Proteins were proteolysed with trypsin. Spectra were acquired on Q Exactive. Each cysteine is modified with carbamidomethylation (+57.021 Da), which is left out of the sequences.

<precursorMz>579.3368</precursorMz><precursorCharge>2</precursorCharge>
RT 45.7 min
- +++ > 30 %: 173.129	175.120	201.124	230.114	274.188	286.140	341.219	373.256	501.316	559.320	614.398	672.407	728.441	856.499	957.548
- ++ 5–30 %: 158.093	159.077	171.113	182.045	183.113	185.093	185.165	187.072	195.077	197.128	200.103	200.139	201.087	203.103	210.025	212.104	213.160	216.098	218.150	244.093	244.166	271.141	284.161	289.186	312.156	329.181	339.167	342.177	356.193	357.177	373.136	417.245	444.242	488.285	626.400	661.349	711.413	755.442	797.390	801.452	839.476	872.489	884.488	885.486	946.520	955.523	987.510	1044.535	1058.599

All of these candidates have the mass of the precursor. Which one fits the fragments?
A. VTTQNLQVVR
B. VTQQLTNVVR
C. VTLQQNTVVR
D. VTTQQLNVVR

Pick A, VTTQNLQVVR. Tally of matched b and y ions: 11 for A, 8 for B, 7 for C and 9 for D.

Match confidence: 99%
Interpreted peaks: [(957.548, "y8"), (728.441, "y6"), (173.129, "a2"), (856.499, "y7"), (501.316, "y4"), (341.219, "int. LQV"), (614.398, "y5"), (175.120, "y1"), (201.124, "b2"), (373.256, "y3"), (274.188, "y2"), (230.114, "int. TQ"), (183.113, "b2-H2O"), (839.476, "y7-NH3"), (1058.599, "y9"), (284.161, "b3-H2O"), (212.104, "int. TQ-H2O"), (185.093, "int. TT-H2O"), (711.413, "y6-NH3"), (884.488, "b8"), (158.093, "y1-NH3"), (203.103, "int. TT"), (356.193, "int. QNL")]